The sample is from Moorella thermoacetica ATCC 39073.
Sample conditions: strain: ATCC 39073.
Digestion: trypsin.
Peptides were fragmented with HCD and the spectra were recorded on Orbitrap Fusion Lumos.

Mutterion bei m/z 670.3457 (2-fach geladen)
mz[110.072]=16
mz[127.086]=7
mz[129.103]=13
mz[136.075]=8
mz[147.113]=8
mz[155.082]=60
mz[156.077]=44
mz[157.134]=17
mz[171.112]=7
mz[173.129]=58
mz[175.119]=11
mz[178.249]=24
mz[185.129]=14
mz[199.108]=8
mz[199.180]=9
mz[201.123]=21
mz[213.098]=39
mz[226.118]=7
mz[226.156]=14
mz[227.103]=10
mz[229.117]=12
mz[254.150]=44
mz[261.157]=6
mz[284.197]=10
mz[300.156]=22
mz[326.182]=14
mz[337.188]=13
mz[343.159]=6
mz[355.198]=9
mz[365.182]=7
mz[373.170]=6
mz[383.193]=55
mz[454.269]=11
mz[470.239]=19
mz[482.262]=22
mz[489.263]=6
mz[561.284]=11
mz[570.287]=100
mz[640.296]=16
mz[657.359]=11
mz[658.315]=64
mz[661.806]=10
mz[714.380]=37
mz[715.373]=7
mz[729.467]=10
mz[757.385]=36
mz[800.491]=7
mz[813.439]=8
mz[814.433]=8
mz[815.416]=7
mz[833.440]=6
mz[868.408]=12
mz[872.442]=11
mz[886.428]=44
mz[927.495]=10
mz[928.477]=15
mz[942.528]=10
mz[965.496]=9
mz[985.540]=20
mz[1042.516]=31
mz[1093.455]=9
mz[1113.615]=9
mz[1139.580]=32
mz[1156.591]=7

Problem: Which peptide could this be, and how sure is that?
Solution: SLPGVEVSTGSLGH (99%)

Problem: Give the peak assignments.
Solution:
| m/z | ion |
|---|---|
| 156.077 | y1 |
| 213.098 | y2 |
| 326.182 | y3 |
| 470.239 | y5 |
| 658.315 | y7 |
| 757.385 | y8 |
| 886.428 | y9 |
| 1042.516 | y11 |
| 1139.580 | y12 |
| 570.287 | y12^2+ |
| 201.123 | b2 |
| 355.198 | b4 |
| 454.269 | b5 |
| 868.408 | y9-H2O |
| 561.284 | y12-H2O^2+ |
| 337.188 | b4-H2O |
| 173.129 | a2 |
| 127.086 | internal-PG-CO |
| 155.082 | internal-PG |
| 171.112 | internal-LG |
| 229.117 | internal-VE |
| 254.150 | internal-PGV |
| 383.193 | internal-PGVE |
| 482.262 | internal-PGVEV |
| 110.072 | imm(H) |

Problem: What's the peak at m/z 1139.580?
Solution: The peak at m/z 1139.580 belongs to y12, i.e. the last 12 residues (PGVEVSTGSLGH), charge 1+.

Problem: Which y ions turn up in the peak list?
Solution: y1, y2, y3, y5, y7, y8, y9, y11 and y12.